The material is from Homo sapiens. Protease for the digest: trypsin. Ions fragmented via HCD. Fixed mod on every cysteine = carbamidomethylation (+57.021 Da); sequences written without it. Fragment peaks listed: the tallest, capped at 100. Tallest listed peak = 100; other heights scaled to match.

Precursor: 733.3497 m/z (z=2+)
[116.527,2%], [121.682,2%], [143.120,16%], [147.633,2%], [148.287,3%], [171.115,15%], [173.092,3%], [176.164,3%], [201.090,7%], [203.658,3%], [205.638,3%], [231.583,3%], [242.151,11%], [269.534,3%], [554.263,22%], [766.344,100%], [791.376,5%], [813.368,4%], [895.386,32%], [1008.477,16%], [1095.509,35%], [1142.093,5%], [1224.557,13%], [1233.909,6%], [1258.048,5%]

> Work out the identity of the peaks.
554.263 (y4), 766.344 (y6), 895.386 (y7), 1008.477 (y8), 1095.509 (y9), 1224.557 (y10), 171.115 (b2), 242.151 (b3), 143.120 (a2), 201.090 (AE internal)

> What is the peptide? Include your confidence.
GLAESLQ(deam)PDYSER
Conf.: 99%
Close rivals: none found

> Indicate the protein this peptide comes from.
Cytokine receptor common subunit gamma (IL2RG, P31785), residues 316 to 328.

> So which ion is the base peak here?
The peak at m/z 766.344 comes from y6, that is, the last 6 residues (PDYSER), charge 1+.

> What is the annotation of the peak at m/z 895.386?
m/z 895.386 is identified as y7, representing the last 7 residues (QPDYSER), charge 1+.

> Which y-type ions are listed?
y4, y6, y7, y8, y9 and y10.